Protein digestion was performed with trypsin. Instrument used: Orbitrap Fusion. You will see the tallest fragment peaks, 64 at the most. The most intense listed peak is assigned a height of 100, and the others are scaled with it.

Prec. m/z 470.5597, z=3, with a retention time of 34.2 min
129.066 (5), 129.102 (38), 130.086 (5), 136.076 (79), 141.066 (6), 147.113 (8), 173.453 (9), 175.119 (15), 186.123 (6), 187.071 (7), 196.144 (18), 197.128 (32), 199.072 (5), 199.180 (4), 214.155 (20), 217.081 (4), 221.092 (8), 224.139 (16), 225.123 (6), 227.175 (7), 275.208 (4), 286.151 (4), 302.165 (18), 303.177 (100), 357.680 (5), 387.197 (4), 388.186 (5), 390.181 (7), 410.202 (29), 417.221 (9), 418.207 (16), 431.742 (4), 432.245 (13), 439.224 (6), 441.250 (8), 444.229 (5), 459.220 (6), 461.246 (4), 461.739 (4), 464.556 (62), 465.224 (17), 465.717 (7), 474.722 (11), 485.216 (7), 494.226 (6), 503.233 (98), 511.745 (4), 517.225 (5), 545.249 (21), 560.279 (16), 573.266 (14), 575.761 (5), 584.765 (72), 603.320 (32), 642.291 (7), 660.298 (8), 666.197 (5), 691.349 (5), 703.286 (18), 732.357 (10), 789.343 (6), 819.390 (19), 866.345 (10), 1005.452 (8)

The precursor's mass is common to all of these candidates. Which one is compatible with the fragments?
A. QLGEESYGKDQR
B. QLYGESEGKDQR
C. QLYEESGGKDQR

The answer is B, QLYGESEGKDQR.

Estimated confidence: 0.99
Marked peaks:
175.119: y1+
303.177: y2+
418.207: y3+
603.320: y5+
302.165: y5++
732.357: y6+
819.390: y7+
410.202: y7++
474.722: y8++
1005.452: y9+
503.233: y9++
584.765: y10++
390.181: y10+++
286.151: y2-NH3+
357.680: y6-H2O++
465.717: y8-H2O++
494.226: y9-H2O++
575.761: y10-H2O++
224.139: b2-H2O+
225.123: b2-NH3+
388.186: b3-NH3+
444.229: b4-H2O+
573.266: b5-H2O+
660.298: b6-H2O+
789.343: b7-H2O+
545.249: b10-H2O++
214.155: a2+
464.556: precursor-H2O+++
186.123: GK internal
187.071: GE internal
199.072: ES-H2O internal
217.081: ES internal
221.092: YG internal
136.076: imm. Y